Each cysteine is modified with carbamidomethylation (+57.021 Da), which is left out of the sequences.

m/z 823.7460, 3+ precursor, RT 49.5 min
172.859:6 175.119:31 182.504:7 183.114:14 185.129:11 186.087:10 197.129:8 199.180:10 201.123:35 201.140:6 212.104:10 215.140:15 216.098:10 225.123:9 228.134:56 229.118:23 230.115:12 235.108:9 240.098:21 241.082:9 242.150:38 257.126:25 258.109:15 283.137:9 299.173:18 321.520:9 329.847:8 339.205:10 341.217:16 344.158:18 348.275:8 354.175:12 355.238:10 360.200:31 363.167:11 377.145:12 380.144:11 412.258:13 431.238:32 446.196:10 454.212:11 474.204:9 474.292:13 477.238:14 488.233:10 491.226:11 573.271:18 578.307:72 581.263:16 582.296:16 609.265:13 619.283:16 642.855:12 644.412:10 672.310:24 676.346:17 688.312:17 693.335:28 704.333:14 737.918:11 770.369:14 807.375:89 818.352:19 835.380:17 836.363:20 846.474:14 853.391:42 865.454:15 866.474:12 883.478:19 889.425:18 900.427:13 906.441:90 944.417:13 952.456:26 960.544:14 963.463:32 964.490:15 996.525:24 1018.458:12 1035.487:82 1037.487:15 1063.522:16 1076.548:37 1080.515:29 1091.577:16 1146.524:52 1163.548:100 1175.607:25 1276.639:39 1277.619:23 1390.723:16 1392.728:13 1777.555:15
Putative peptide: FSQQQSFVQLLQEVNDFAGQR, 99%
Modified residues: none
Calculated mass: 2468.2084 Da
Bonds covered: 17 of 20
Organism: Sus scrofa
Measured neutral mass: 2468.216 Da
Residues the ladder does not order: F1-S2, S6-F7, G19-Q20
Annotated peaks: y1 = 175.12, y3 = 360.20, y4 = 431.24, y5 = 578.31, y6 = 693.34, y7 = 807.38, y8 = 906.44, y9 = 1035.49, y10 = 1163.55, y11 = 1276.64, b2 = 235.11, b3 = 363.17, b4 = 491.23, b5 = 619.28, b7 = 853.39, b8 = 952.46, b9 = 1080.52, y8-NH3 = 889.43, y9-NH3 = 1018.46, y10-NH3 = 1146.52, y10-H2O++ = 573.27, b4-NH3 = 474.20, b6-H2O = 688.31, b7-H2O = 835.38, b7-NH3 = 836.36, internal GQ = 186.09, internal EV-CO = 201.12, internal SQ = 216.10, internal VQ = 228.13, internal EV = 229.12, internal QE-CO = 230.12, internal QE-H2O = 240.10, internal QL = 242.15, internal QQ = 257.13, internal QE = 258.11, internal VQL = 341.22, internal SQQ = 344.16, internal QLL = 355.24, internal NDF = 377.15

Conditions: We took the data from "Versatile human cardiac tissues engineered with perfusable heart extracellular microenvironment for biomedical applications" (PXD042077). The analysed material came from Sus scrofa domesticus. Experimental condition: material: decellularized heart extracellular matrix hydrogel. enzyme=trypsin. Precursors were fragmented using HCD; instrument: Q Exactive HF.